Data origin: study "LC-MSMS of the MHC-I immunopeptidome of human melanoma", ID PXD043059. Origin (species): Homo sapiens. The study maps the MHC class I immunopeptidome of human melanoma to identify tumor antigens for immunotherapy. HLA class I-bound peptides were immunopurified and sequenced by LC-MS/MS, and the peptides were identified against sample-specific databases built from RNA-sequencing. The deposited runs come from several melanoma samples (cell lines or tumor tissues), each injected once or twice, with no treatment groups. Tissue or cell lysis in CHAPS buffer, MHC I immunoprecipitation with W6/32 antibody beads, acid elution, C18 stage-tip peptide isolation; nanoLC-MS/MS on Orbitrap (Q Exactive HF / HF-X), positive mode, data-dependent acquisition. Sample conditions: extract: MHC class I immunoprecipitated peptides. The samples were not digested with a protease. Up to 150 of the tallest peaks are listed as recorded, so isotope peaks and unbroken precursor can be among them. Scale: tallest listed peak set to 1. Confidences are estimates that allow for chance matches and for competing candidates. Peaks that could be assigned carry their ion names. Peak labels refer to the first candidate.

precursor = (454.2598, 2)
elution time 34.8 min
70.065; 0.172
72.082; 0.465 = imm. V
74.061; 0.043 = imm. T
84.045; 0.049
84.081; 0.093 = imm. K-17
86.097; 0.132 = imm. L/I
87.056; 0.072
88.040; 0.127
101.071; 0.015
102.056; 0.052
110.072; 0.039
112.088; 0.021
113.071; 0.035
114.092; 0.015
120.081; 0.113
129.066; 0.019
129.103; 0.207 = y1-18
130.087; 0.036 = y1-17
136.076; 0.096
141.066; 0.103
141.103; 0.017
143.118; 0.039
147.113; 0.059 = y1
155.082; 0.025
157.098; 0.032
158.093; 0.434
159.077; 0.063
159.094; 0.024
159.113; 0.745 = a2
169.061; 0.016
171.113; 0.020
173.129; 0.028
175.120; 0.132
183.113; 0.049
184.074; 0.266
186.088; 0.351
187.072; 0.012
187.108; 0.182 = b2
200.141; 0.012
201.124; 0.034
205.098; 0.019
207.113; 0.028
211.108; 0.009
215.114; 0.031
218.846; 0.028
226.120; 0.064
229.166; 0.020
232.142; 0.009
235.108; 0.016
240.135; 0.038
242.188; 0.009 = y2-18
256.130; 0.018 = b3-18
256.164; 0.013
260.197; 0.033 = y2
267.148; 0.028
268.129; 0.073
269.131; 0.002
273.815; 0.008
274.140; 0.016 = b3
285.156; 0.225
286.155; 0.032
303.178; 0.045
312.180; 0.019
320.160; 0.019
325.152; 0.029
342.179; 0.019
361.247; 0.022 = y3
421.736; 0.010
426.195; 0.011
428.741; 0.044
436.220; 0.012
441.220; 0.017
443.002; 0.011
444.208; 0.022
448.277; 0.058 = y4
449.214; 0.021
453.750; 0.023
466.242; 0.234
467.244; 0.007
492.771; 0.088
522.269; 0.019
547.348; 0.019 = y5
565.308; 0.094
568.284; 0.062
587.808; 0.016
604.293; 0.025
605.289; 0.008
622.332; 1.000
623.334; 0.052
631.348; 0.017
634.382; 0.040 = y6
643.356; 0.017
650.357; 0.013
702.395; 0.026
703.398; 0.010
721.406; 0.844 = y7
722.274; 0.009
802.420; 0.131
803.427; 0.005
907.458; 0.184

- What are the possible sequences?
  - SVSSVSTLK	99%

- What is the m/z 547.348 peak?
  m/z 547.348 is identified as y5, representing the last 5 residues (VSTLK), charge 1+.

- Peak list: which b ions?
  b2 and b3.

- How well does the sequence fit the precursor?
  Calc. m/z 454.2584, error +3.1 ppm.

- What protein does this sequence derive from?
  Importin-13 (IPO13, O94829), residues 544 to 552.